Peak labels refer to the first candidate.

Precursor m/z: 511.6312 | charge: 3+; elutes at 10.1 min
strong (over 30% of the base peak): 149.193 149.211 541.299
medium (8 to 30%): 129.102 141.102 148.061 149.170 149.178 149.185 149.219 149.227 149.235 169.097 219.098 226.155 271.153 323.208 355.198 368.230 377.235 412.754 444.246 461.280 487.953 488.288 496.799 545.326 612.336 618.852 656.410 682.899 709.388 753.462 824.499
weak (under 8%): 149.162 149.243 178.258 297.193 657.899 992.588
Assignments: 148.061: y1 +E; 219.098: y2 +A; 444.246: y4 +PK; 541.299: y5 +P; 271.153: y5²⁺; 612.336: y6 +A; 709.388: y7 +P; 355.198: y7²⁺; 618.852: y12²⁺; 682.899: y13²⁺ +K; 487.953: y14³⁺ +P; 169.097: b2 +AP; 297.193: b3 +K; 368.230: b4 +A; 753.462: b7 +KKE; 377.235: b7²⁺; 824.499: b8 +A; 412.754: b8²⁺; 461.280: b9²⁺ +P; 992.588: b10 +A; 496.799: b10²⁺; 545.326: b11²⁺ +P; 657.899: b13²⁺ +PK; 488.288: b10-NH3²⁺; 141.102: a2; 226.155: PK internal; 323.208: PPK internal
Rank 1: APKAKKEAPAPPKAE (0.99)
Modified residues: none
Molecular formula: C69H117N19O20
Error: -0.3 ppm
Explained intensity: 70%
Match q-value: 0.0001
Protein's organism: Homo sapiens
Measured neutral mass: 1531.872 Da
Order taken from the database: K5-E7, P12-K13

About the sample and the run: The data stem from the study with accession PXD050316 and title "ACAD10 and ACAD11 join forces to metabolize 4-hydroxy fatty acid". The sample analysed here came from Homo sapiens. Sample details: material: cell lysate affinity pull-down; extract: anti-HA pull-down. The protein sample was treated with Glu-C for digestion. Instrument: Orbitrap Fusion Lumos; fragmentation: HCD.